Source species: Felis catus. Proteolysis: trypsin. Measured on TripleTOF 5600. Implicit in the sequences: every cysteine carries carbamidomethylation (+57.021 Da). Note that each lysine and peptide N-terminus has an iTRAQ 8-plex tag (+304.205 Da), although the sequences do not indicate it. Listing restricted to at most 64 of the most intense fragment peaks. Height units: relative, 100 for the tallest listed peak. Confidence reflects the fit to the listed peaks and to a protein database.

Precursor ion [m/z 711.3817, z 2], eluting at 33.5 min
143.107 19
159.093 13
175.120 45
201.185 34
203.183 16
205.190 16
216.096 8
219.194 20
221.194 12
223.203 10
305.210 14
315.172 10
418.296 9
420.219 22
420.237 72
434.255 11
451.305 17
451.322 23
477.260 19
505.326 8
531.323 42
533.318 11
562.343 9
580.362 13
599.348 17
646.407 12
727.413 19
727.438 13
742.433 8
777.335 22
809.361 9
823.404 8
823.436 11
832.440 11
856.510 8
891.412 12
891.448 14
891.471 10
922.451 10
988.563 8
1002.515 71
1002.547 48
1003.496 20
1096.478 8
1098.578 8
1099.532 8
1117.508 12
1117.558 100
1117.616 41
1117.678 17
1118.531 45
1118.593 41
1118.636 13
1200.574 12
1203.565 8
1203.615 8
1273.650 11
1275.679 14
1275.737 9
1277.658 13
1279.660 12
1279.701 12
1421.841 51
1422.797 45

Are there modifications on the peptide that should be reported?
Negative.

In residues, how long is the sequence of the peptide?
10 amino acid residues.

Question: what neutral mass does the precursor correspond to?
1420.749 Da, i.e. (m/z − 1.00728) × 2.

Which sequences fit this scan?
DGIWDVSVAR [confident]

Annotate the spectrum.
175.120 [y1], 531.323 [y5], 832.440 [y7], 1002.547 [y9], 420.237 [b1], 477.260 [b2], 891.448 [b5], 562.343 [a3], 159.093 [Imm-W], 305.210 [whole tag]

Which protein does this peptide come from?
WD repeat-containing protein 37 (WDR37, A0ABI7YR18), residues 246 to 255.

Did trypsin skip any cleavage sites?
None.

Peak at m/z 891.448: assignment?
m/z 891.448 = b5; the first 5 residues (DGIWD), charge 1+.